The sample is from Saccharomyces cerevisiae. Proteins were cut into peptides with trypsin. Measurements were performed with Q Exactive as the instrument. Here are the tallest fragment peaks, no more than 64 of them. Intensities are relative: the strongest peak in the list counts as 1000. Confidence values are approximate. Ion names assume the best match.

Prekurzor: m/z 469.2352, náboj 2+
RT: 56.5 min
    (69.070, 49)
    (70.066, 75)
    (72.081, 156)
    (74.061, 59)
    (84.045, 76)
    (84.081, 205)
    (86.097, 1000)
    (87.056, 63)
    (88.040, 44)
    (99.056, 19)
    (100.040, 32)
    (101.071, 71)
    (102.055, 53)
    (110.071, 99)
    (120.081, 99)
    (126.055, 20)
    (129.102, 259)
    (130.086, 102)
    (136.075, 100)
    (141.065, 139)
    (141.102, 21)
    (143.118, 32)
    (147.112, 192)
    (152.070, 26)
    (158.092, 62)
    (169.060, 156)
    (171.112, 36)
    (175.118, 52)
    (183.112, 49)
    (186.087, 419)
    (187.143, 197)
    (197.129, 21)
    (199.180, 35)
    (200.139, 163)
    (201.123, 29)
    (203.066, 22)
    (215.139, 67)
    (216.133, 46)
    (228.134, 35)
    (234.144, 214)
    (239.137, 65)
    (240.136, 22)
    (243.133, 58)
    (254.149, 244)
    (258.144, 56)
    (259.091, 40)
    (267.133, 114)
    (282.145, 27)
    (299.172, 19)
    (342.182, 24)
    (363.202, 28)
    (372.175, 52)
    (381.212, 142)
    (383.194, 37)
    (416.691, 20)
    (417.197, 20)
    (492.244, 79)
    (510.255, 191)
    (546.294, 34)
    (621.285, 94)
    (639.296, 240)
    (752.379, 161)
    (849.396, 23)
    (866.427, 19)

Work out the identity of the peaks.
y1 147.112
y2 234.144
y3 381.212
y4 510.255
y5 639.296
y6 752.379
y7 866.427
b2 186.087
b3 299.172
y1-18 129.102
y1-17 130.086
y2-18 216.133
y3-18 363.202
y4-18 492.244
y5-18 621.285
y7-17 849.396
b2-17 169.060
b3-17 282.145
a2 158.092
NI-28 internal 200.139
IE-28 internal 215.139
NI internal 228.134
IE internal 243.133
EE internal 259.091
IEE internal 372.175
imm E-18 84.045
imm K-17 84.081
imm L/I 86.097
imm N 87.056
imm E 102.055
imm F 120.081

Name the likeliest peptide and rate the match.
ANIEEFSK
Confidence in the match: confident
Close rivals: none in contention

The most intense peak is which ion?
m/z 86.097, ion imm L/I, the immonium ion of leucine or isoleucine.

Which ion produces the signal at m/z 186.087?
m/z 186.087 is assigned as b2, that is, the first 2 residues (AN), charge 1+.

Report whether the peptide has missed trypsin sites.
Zero.

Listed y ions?
y1, y2, y3, y4, y5, y6 and y7.